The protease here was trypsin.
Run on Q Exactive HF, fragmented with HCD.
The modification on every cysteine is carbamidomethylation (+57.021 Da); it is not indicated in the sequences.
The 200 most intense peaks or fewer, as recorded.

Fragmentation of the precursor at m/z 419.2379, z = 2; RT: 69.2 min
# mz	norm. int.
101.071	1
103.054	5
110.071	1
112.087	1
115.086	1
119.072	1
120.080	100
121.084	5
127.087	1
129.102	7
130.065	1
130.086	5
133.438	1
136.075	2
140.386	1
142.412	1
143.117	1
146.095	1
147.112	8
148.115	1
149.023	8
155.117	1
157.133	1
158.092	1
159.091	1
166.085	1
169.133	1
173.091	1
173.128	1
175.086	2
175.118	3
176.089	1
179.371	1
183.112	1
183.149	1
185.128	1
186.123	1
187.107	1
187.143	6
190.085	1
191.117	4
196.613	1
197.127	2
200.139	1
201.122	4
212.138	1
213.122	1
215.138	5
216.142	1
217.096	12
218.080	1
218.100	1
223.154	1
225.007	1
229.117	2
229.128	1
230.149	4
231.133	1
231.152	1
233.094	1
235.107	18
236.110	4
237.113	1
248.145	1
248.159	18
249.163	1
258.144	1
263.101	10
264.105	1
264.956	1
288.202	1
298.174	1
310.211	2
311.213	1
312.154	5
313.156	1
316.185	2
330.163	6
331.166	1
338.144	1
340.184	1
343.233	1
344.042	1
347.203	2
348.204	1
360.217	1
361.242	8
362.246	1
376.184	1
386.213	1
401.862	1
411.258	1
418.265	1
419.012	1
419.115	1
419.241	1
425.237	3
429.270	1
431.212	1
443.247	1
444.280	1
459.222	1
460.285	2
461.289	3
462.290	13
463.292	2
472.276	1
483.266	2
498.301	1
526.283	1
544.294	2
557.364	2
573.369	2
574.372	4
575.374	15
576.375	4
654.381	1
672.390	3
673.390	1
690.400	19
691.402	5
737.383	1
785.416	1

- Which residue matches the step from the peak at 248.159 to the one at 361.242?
  Gap: 113.083 | Match: leucine or isoleucine (L/I) | Residue mass: 113.084

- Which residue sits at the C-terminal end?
  Lysine (K)

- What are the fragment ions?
  imm(F) 120.08 | imm(F) isotope 121.08 | y1-H2O 129.10 | y1-NH3 130.09 | y1 147.11 | y1 isotope 148.12 | int. IT-CO 187.14 | int. IT-H2O 197.13 | int. DI-CO 201.12 | int. IT 215.14 | int. IT isotope 216.14 | int. DI 229.12 | y2-H2O 230.15 | y2-NH3 231.13 | y2-H2O isotope 231.15 | a2 235.11 | a2 isotope 236.11 | a2 2nd isotope 237.11 | y2 248.16 | y2 isotope 249.16 | b2 263.10 | b2 isotope 264.11 | int. TLT-H2O 298.17 | int. DIT-H2O 312.15 | int. DIT-H2O isotope 313.16 | int. TLT 316.19 | int. DIT 330.16 | int. DIT isotope 331.17 | y3-H2O 343.23 | y3 361.24 | y3 isotope 362.25 | b3 376.18 | prec 2+ 419.24 | int. ITLT 429.27 | int. DITL 443.25 | y4-H2O 444.28 | b4-H2O 459.22 | y4 462.29 | y4 isotope 463.29 | y5-H2O 557.36 | y5 575.37 | y5 isotope 576.38 | y6-H2O 672.39 | y6-H2O isotope 673.39 | y6 690.40 | y6 isotope 691.40

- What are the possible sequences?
  FDITLTK [firm, 99%]

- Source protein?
  NADPH-dependent thioredoxin reductase 3 (NTRC, O22229, Arabidopsis thaliana), residues 421 to 427; it is shared, with other genes numbering 2.

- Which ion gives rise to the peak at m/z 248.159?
  Assignment for m/z 248.159: y2, i.e. the last 2 residues (TK), charge 1+.

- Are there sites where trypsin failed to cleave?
  Zero.

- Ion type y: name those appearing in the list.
  y1, y2, y3, y4, y5 and y6.